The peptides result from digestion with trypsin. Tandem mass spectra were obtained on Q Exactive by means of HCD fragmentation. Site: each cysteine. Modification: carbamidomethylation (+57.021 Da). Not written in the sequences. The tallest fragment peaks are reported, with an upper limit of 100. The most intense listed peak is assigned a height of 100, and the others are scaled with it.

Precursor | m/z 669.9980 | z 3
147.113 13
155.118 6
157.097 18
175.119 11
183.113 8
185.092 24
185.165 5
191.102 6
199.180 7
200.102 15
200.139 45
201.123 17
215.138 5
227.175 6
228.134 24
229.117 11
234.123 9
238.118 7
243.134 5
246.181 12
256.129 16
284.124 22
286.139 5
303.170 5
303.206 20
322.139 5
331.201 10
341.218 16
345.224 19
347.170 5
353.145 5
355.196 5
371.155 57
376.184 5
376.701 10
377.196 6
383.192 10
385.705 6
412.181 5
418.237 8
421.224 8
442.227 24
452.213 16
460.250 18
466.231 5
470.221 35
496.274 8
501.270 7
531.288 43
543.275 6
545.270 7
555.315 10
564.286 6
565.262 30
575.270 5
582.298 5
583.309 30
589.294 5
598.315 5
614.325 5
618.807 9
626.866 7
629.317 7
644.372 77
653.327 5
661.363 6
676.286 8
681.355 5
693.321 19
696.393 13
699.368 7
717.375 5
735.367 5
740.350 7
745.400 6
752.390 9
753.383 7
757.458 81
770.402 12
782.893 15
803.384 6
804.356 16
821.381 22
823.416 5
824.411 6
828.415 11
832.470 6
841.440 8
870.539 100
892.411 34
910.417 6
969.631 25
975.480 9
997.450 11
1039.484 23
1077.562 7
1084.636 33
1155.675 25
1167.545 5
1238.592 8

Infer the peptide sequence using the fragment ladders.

The precursor ion (m/z 669.9980, charge 3+) has a neutral mass of 2006.972 Da.

Beginning at water plus a proton (19.018), read the y ions from the C-terminus:
y1 147.113: +128.095 = K
y2 246.181: +99.068 = V
y ion 565.262: +319.081 = an unread stretch
y ion 693.321: +128.059 = Q
y ion 821.381: +128.060 = Q
y ion 892.411: +71.030 = A
y ion 1039.484: +147.073 = F
y ion 1167.545: +128.061 = Q
y ion 1238.592: +71.047 = A
Step from the last y ion to MH+: 769.39 = an unread stretch

With a proton (1.007) as the starting point, the b ladder from the N-terminus reads:
b2 228.134: +227.127 = maybe A + R, or L/I + N, or Q + V; order not shown
b3 341.218: +113.084 = L/I
b5 598.315: +257.097 = maybe A + W, or C(+57.02) + P, or E + Q; order not shown
b6 699.368: +101.053 = T
b7 770.402: +71.034 = A
b8 841.440: +71.038 = A

Putting the steps together: [227.127 Da]L[257.097 Da]TAAQFAQQ[319.081 Da]VK. This is not a full sequence. Leu and Ile weigh the same, so both are written L.

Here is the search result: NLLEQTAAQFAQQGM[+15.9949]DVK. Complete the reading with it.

Gap 227.127 -> NL (227.127)
Gap 257.097 -> EQ (257.101)
Gap 319.081 -> GM[+15.9949]D (319.084)
The whole peptide comes to 2006.973 Da, against 2006.972 measured.

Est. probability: 99%
Annotated peaks: 147.113 (y1+), 246.181 (y2+), 565.262 (y5+), 693.321 (y6+), 347.170 (y6++), 821.381 (y7+), 892.411 (y8+), 1039.484 (y9+), 1167.545 (y10+), 1238.592 (y11+), 228.134 (b2+), 341.218 (b3+), 598.315 (b5+), 699.368 (b6+), 770.402 (b7+), 841.440 (b8+), 804.356 (y7-NH3+), 828.415 (y8-CH4SO+), 575.270 (y10-H2O++), 681.355 (b6-H2O+), 752.390 (b7-H2O+), 753.383 (b7-NH3+), 824.411 (b8-NH3+), 200.139 (a2+)